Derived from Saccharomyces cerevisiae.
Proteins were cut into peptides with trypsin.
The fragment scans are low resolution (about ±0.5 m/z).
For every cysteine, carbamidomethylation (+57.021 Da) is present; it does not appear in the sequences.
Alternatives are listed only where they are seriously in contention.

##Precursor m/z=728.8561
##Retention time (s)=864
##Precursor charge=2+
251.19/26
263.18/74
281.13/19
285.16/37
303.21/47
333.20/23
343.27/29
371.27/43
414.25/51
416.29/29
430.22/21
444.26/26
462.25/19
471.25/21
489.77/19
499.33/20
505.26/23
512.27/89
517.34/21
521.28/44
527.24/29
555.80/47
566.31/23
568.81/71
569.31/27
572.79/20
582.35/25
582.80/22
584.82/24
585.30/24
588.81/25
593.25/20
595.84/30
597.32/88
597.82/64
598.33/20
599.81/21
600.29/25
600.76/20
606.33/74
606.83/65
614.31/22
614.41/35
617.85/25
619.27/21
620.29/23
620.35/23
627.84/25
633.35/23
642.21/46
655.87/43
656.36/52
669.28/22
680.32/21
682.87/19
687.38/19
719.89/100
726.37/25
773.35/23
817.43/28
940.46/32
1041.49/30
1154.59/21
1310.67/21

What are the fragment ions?
251.19 [b2], 285.16 [y3-H2O], 303.21 [y3], 414.25 [b3], 416.29 [y4], 499.33 [y5-H2O], 517.34 [y5], 521.28 [b9 2+], 606.33 [b11 2+], 655.87 [b12 2+], 719.89 [parent-H2O 2+], 940.46 [b8], 1041.49 [b9], 1154.59 [b10], 1310.67 [b12]

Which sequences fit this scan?
LHYPDENATLGVQ
ID confidence: 99%
Other candidates: n/a